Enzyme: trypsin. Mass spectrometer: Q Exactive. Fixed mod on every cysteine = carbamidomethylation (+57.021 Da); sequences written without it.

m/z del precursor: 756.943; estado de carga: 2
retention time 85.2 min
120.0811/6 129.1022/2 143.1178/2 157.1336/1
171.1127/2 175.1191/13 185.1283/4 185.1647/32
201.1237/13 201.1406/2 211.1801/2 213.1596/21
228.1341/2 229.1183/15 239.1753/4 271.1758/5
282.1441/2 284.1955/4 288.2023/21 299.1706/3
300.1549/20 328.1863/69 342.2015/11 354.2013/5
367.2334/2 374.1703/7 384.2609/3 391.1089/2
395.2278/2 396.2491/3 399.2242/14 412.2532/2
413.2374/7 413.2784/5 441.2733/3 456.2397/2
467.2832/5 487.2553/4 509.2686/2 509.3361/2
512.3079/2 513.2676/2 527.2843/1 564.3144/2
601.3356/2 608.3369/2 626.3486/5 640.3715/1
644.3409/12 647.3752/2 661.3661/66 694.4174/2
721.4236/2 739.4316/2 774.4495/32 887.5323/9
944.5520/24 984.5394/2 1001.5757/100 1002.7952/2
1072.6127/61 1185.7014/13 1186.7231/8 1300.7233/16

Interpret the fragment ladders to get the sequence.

With a charge of 2+, the precursor at m/z 756.943 amounts to 1511.871 Da as a neutral molecule.

y ions, from the C-terminus, starting at water plus a proton (19.018):
y1 175.1191: +156.1013 = R
y2 288.2023: +113.0832 = L/I
y4 564.3144: +276.1121 = possibly E + F
y5 661.3661: +97.0517 = P
y6 774.4495: +113.0834 = L/I
y7 887.5323: +113.0828 = L/I
y8 944.5520: +57.0197 = G
y9 1001.5757: +57.0237 = G
y10 1072.6127: +71.0370 = A
y11 1185.7014: +113.0887 = L/I
y12 1300.7233: +115.0219 = D
The gap from the last y ion to the whole peptide (MH+) is 212.16, which corresponds to possibly L/I + V

b series from the N-terminal end, starting value H+ (1.007):
b2 213.1596: +212.1523 = possibly L/I + V
b3 328.1863: +115.0267 = D
b4 441.2733: +113.0870 = L/I
b5 512.3079: +71.0346 = A
b? 626.3486: +114.0407 = perhaps N, or G + G
b? 739.4316: +113.0830 = L/I

Partial sequence: (212.1523 Da)DLAGGLLP(276.1121 Da)LR. L stands for leucine or isoleucine, which have the same mass.

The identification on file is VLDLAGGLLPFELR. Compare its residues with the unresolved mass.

212.1523 Da is VL, whose residues add up to 212.152.
276.1121 Da is FE, whose residues add up to 276.111.
The peptide's calculated mass is 1511.871 Da.

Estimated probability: 99%
Fragment ions:
120.0811	Imm-F
143.1178	GL-CO internal
157.1336	LA-CO internal
171.1127	GL internal
175.1191	y1
185.1283	LA internal
185.1647	a2
201.1237	LD-CO internal
213.1596	b2
228.1341	GGL internal
229.1183	LD internal
271.1758	y2-NH3
284.1955	GLL internal
288.2023	y2
299.1706	LAGG internal
300.1549	DLA internal
328.1863	b3
342.2015	LDL internal
374.1703	PFE internal
413.2374	LDLA internal
413.2784	a4
441.2733	b4
487.2553	LPFE internal
512.3079	b5
564.3144	y4
608.3369	b7-H2O
626.3486	b7
644.3409	y5-NH3
661.3661	y5
721.4236	b8-H2O
739.4316	b8
774.4495	y6
887.5323	y7
944.5520	y8
1001.5757	y9
1072.6127	y10
1185.7014	y11
1186.7231	y11 isotope
1300.7233	y12